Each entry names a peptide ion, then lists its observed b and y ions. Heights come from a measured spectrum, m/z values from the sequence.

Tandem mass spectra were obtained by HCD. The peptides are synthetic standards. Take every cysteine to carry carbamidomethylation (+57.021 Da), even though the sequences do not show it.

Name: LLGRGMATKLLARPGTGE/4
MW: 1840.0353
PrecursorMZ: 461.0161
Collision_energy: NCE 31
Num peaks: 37
148.06 28 y1
205.08 13 y2
220.65 1 b4 2+
227.18 16 b2
306.13 2 y3
347.88 1 b10 3+
363.15 1 y4
400.72 2 y8 2+
400.73 2 b8 2+
457.26 4 y9 2+
460.20 18 y5
464.77 48 b9 2+
493.64 1 b14 3+
512.64 2 b15 3+
521.31 28 y10 2+
521.32 28 b10 2+
538.96 36 y16 3+
546.33 3 b16 3+
565.33 12 b17 3+
571.83 1 y11 2+
576.66 49 y17 3+
577.86 2 b11 2+
607.35 1 y12 2+
613.38 2 b12 2+
616.30 13 y6
628.36 2 b6
687.34 97 y7
691.43 3 b13 2+
699.40 7 b7
701.38 1 y14 2+
768.46 3 b15 2+
800.43 100 y8
800.44 100 b8
913.51 43 y9
928.54 6 b9
1041.61 3 y10
1041.62 3 b10

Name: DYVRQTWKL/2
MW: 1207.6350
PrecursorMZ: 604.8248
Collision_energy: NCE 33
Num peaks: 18
132.10 4 y1
260.20 43 y2
279.10 20 b2
331.67 2 b5 2+
378.17 2 b3
382.19 4 b6 2+
446.28 5 y3
465.78 2 y7 2+
534.27 15 b4
539.28 4 b8 2+
547.31 8 y8 2+
547.32 8 y4
662.33 13 b5
763.37 72 b6
831.48 10 y6
930.55 9 y7
949.45 100 b7
1077.55 11 b8

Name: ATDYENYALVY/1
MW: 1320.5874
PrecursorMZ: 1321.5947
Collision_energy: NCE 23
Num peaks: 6
580.22 3 b5
694.27 10 b6
857.33 33 b7
928.37 52 b8
1041.45 88 b9
1140.52 100 b10

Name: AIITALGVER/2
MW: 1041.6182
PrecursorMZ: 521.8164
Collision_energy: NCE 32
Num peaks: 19
175.12 10 y1
185.13 55 b2
287.17 1 y5 2+
298.21 9 b3
304.16 3 y2
322.69 1 y6 2+
373.21 1 y7 2+
399.26 7 b4
403.23 4 y3
429.76 2 y8 2+
460.25 46 y4
470.30 5 b5
573.34 40 y5
583.38 1 b6
640.40 1 b7
644.37 51 y6
745.42 100 y7
858.50 63 y8
971.59 1 y9

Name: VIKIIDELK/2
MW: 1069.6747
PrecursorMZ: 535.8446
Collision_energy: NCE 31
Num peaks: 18
147.11 14 y1
213.16 18 b2
260.20 23 y2
341.25 4 b3
389.24 11 y3
406.25 1 b7 2+
429.77 67 y7 2+
454.34 13 b4
486.31 17 y8 2+
504.27 13 y4
567.42 2 b5
617.35 44 y5
682.45 4 b6
730.43 73 y6
811.49 6 b7
858.53 100 y7
924.58 2 b8
971.61 7 y8

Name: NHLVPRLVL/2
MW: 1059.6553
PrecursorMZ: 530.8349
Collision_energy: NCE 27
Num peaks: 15
132.10 2 y1
231.17 1 y2
252.11 79 b2
359.21 1 b6 2+
365.19 37 b3
415.75 4 b7 2+
464.26 19 b4
465.29 20 b8 2+
473.81 32 y8 2+
500.36 1 y4
597.41 54 y5
696.48 61 y6
809.56 100 y7
830.50 1 b7
929.57 1 b8

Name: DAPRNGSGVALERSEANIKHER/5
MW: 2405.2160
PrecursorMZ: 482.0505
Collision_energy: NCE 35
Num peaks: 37
175.12 55 y1
187.07 35 b2
221.11 26 y3 2+
228.14 3 y5 3+
285.16 12 y4 2+
304.16 17 y2
341.70 9 y5 2+
378.18 1 b8 2+
398.72 3 y6 2+
413.89 6 y10 3+
434.24 8 y7 2+
440.23 3 b4
441.22 100 y3
456.90 6 y11 3+
470.91 1 b14 3+
494.60 17 y12 3+
498.76 2 y8 2+
518.28 61 y13 3+
542.28 7 y9 2+
551.30 22 y14 3+
554.27 2 b5
569.32 51 y4
570.31 28 y15 3+
584.29 5 b12 2+
599.32 6 y16 3+
611.29 3 b6
620.33 4 y10 2+
682.40 5 y5
684.85 7 y11 2+
741.39 13 y12 2+
755.34 4 b8
770.38 34 b15 2+
776.91 26 y13 2+
796.44 2 y6
826.45 8 y14 2+
854.96 2 y15 2+
1083.55 1 y9

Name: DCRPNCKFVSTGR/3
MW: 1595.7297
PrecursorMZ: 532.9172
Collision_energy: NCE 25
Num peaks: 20
175.12 20 y1
232.14 2 y2
276.06 4 b2
333.19 7 y3
333.68 12 y6 2+
397.73 7 y7 2+
402.15 7 b6 2+
420.22 78 y4
466.20 28 b7 2+
477.74 5 y8 2+
519.29 93 y5
539.73 82 b8 2+
583.29 12 y10 2+
589.27 31 b9 2+
643.26 13 b5
661.34 8 y11 2+
666.36 100 y6
794.45 7 y7
803.29 26 b6
931.39 16 b7

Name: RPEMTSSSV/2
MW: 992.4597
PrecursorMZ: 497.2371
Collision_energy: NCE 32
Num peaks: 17
118.09 69 y1
205.12 100 y2
254.16 13 b2
257.63 1 b4 2+
292.15 7 y3
308.15 13 b5 2+
351.67 2 b6 2+
379.18 2 y4
383.20 14 b3
395.18 1 b7 2+
438.70 3 b8 2+
480.23 1 y5
514.24 28 b4
615.29 34 b5
702.32 59 b6
789.36 81 b7
876.39 72 b8

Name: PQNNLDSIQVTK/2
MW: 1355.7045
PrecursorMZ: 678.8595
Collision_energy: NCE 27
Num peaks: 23
147.11 27 y1
226.12 100 b2
248.16 71 y2
340.16 24 b3
347.23 36 y3
454.20 18 b4
475.29 30 y4
566.30 1 y10 2+
567.29 17 b5
588.37 11 y5
630.33 23 y11 2+
675.40 57 y6
682.32 33 b6
769.35 8 b7
790.43 64 y7
882.43 13 b8
903.51 30 y8
1010.49 17 b9
1017.56 32 y9
1109.56 14 b10
1131.60 98 y10
1210.61 5 b11
1259.66 7 y11

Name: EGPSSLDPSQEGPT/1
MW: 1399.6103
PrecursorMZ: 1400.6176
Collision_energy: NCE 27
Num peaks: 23
217.12 1 y2
274.14 1 y3
284.12 1 b3
371.16 1 b4
403.18 1 y4
458.19 1 b5
531.24 4 y5
571.27 1 b6
618.27 2 y6
686.30 10 b7
715.33 100 y7
783.35 1 b8
830.35 19 y8
870.38 5 b9
943.44 4 y9
998.44 11 b10
1030.47 4 y10
1117.50 1 y11
1127.49 21 b11
1184.51 10 b12
1214.55 11 y12
1271.57 1 y13
1281.56 1 b13